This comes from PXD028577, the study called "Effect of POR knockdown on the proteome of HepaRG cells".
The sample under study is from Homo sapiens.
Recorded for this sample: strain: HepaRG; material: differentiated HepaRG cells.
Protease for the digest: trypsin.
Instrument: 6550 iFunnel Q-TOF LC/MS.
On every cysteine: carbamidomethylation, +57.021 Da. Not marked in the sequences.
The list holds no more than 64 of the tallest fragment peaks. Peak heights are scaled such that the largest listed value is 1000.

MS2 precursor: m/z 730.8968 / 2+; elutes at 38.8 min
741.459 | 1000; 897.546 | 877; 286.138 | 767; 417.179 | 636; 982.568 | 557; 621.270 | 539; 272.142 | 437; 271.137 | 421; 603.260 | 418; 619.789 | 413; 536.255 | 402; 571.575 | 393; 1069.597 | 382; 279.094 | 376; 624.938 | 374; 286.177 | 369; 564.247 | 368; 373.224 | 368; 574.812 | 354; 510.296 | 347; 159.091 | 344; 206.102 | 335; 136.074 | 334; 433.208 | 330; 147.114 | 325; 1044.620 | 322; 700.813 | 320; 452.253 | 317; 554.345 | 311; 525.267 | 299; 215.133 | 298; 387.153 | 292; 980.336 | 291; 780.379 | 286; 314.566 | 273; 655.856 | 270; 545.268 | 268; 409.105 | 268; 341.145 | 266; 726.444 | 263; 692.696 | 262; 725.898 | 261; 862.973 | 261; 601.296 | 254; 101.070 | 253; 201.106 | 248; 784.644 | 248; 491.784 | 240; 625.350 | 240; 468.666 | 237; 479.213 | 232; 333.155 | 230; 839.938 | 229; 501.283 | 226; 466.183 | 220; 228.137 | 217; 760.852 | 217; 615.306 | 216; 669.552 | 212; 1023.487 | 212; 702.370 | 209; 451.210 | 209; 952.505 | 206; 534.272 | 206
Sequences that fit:
  ADVMFGVPSVIVAR, probability 0.60
Labelled peaks:
741.459 | 1000 <y_7+>; 897.546 | 877 <y_9+>; 286.138 | 767 <b_3+>; 417.179 | 636 <b_4+>; 982.568 | 557 <?>; 621.270 | 539 <b_6+>; 272.142 | 437 <?>; 271.137 | 421 <?>; 603.260 | 418 <b_6-H2O+>; 619.789 | 413 <?>; 536.255 | 402 <a_5+>; 571.575 | 393 <?>; 1069.597 | 382 <?>; 279.094 | 376 <?>; 624.938 | 374 <?>; 286.177 | 369 <?>; 564.247 | 368 <b_5+>; 373.224 | 368 <?>; 574.812 | 354 <?>; 510.296 | 347 <?>; 159.091 | 344 <?>; 206.102 | 335 <?>; 136.074 | 334 <?>; 433.208 | 330 <?>; 147.114 | 325 <?>; 1044.620 | 322 <y_10+>; 700.813 | 320 <?>; 452.253 | 317 <?>; 554.345 | 311 <?>; 525.267 | 299 <?>; 215.133 | 298 <?>; 387.153 | 292 <?>; 980.336 | 291 <?>; 780.379 | 286 <?>; 314.566 | 273 <?>; 655.856 | 270 <?>; 545.268 | 268 <?>; 409.105 | 268 <?>; 341.145 | 266 <?>; 726.444 | 263 <?>; 692.696 | 262 <?>; 725.898 | 261 <?>; 862.973 | 261 <?>; 601.296 | 254 <?>; 101.070 | 253 <?>; 201.106 | 248 <?>; 784.644 | 248 <?>; 491.784 | 240 <?>; 625.350 | 240 <?>; 468.666 | 237 <?>; 479.213 | 232 <?>; 333.155 | 230 <?>; 839.938 | 229 <?>; 501.283 | 226 <?>; 466.183 | 220 <?>; 228.137 | 217 <?>; 760.852 | 217 <?>; 615.306 | 216 <?>; 669.552 | 212 <?>; 1023.487 | 212 <?>; 702.370 | 209 <?>; 451.210 | 209 <?>; 952.505 | 206 <?>; 534.272 | 206 <?>